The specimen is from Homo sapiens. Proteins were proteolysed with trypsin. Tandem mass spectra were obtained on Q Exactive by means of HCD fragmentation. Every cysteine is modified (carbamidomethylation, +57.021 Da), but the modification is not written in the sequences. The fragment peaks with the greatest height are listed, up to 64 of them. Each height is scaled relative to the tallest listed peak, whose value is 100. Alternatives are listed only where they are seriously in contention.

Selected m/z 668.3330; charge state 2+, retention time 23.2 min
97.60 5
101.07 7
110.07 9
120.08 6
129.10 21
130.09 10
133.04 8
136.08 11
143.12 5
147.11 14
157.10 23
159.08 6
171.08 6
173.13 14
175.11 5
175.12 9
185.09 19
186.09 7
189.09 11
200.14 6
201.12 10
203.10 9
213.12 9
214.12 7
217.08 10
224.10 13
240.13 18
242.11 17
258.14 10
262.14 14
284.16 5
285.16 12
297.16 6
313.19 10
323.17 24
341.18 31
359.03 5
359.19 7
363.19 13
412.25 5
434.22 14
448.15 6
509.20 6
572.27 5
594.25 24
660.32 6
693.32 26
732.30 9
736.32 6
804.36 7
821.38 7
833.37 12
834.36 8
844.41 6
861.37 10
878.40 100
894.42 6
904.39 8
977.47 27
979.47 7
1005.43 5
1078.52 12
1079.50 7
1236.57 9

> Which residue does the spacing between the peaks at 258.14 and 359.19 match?
Spacing 101.05 -> threonine (T), residue mass 101.05.

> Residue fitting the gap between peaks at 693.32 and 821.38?
The separation is 128.06, consistent with glutamine (Q) at residue mass 128.06.

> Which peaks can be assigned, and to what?
imm(Q)	101.07
a2	129.10
y1-NH3	130.09
imm(C(cam))	133.04
y1	147.11
b2	157.10
internal GT	159.08
internal TV-CO	173.13
internal TT-CO	175.11
internal TT-H2O	185.09
internal GQ	186.09
internal TD-CO	189.09
internal TV	201.12
internal TT	203.10
internal TD	217.08
b3-H2O	240.13
b3	258.14
y2	262.14
internal VGQ	285.16
b4-H2O	341.18
b4	359.19
y3	363.19
y4	434.22
internal CATD	448.15
y5	594.25
y6	693.32
y7-NH3	804.36
y7	821.38
y8-NH3	861.37
y8	878.40
y9	977.47
y10	1078.52
y12	1236.57

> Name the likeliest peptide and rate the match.
VGTTVGQVCATDK
Match confidence: 99%
Other possibilities: none